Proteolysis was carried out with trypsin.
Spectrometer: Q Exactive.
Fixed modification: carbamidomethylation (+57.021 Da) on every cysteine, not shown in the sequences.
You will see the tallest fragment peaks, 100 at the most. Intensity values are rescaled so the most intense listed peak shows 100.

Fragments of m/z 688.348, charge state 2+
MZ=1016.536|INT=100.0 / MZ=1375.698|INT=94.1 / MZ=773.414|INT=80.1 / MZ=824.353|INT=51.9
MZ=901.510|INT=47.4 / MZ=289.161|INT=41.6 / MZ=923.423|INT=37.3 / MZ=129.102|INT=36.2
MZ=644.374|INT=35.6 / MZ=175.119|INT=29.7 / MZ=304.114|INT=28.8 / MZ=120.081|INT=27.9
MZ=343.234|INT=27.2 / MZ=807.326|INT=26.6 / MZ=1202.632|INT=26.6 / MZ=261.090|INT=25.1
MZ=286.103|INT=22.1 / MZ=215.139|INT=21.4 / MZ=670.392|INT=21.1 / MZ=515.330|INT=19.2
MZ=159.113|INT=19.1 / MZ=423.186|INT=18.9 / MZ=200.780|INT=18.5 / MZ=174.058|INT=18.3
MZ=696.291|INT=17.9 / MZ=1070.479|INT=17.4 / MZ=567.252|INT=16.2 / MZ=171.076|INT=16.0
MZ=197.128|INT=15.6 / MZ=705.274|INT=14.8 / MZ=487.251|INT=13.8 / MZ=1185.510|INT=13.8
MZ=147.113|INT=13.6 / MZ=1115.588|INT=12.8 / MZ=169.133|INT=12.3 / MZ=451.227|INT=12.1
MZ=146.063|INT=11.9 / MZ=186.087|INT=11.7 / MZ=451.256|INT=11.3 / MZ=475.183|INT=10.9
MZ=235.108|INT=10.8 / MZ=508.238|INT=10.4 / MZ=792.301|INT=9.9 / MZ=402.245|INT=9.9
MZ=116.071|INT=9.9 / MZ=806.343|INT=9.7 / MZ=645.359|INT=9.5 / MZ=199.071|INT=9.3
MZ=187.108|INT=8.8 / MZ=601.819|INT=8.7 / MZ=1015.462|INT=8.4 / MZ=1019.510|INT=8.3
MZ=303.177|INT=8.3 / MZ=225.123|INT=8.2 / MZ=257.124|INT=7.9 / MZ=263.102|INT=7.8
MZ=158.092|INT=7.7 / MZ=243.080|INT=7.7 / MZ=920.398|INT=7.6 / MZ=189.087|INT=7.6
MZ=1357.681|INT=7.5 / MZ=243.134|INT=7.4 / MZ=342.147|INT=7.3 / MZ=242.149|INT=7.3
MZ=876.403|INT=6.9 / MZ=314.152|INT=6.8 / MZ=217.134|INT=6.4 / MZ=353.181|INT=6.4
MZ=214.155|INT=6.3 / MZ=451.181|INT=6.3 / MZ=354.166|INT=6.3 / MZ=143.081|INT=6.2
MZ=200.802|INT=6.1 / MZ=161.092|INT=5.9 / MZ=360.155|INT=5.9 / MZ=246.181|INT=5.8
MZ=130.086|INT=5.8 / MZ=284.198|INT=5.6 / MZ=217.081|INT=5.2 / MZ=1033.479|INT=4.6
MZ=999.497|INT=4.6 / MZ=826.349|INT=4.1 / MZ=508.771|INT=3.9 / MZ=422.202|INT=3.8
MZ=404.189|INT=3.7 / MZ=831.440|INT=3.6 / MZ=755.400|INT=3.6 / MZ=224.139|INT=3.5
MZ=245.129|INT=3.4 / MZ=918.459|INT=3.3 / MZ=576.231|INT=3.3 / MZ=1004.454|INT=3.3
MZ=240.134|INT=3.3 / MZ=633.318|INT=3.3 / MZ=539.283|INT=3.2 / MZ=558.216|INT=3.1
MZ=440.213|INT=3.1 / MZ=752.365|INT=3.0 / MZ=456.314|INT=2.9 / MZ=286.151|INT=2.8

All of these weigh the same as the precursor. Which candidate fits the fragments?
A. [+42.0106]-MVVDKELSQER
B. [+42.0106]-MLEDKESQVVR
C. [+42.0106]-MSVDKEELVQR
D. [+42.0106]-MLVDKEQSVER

Candidate C: [+42.0106]-MSVDKEELVQR.

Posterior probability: 0.99
Fragment annotation: 175.119: y1, 303.177: y2, 402.245: y3, 515.330: y4, 644.374: y5, 773.414: y6, 901.510: y7, 451.256: y7++, 1016.536: y8, 508.771: y8++, 1202.632: y10, 601.819: y10++, 174.058: b1, 261.090: b2, 360.155: b3, 475.183: b4, 158.092: y1-NH3, 286.151: y2-NH3, 755.400: y6-H2O, 999.497: y8-NH3, 243.080: b2-H2O, 342.147: b3-H2O, 146.063: a1
Likely co-fragmented peptide: STDFVQEYDGGR, charge 2, m/z 687.30; its peaks: 189.087: b2, 289.161: y3, 304.114: b3, 404.189: y4, 451.181: b4, 567.252: y5, 696.291: y6, 824.353: y7, 923.423: y8, 1185.510: y10